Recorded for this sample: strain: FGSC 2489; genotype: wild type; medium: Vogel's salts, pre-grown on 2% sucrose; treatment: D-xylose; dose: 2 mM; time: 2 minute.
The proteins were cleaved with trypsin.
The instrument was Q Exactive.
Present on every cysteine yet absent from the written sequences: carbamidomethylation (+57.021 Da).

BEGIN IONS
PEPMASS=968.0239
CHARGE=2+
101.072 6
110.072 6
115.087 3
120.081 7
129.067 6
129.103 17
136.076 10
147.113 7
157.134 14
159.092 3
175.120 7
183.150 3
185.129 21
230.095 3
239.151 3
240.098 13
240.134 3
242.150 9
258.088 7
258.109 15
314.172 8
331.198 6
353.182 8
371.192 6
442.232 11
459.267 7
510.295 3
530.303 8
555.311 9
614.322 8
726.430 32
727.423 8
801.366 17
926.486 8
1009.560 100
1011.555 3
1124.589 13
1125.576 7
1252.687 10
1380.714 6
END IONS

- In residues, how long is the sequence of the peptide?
  Peptide length = 17 residues.

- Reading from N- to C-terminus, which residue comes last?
  Arginine, symbol R.

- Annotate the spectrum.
    175.120 y1
  459.267 y4
  530.303 y5
  726.430 y7
  1009.560 y9
  1124.589 y10
  1252.687 y11
  185.129 b2
  314.172 b3
  442.232 b4
  555.311 b5
  926.486 b8
  157.134 a2
  129.067 internal-AG
  240.098 internal-EQ-H2O
  242.150 internal-QL
  258.109 internal-EQ
  353.182 internal-IEQ-H2O
  371.192 internal-IEQ
  101.072 imm. Q
  159.092 imm. W

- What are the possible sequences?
  AIEQLQKDPWPVAGNLR (0.99)

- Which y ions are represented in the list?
  y1, y4, y5, y7, y9, y10 and y11.

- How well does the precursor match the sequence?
  With a calculated m/z of 968.0260, the error comes to -2.1 ppm.

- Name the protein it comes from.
  Protein transport protein sec23 (sec23-1, Q9C284), residues 247 to 263.

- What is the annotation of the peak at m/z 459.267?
  It is y4 at m/z 459.267: the last 4 residues (GNLR), charge 1+.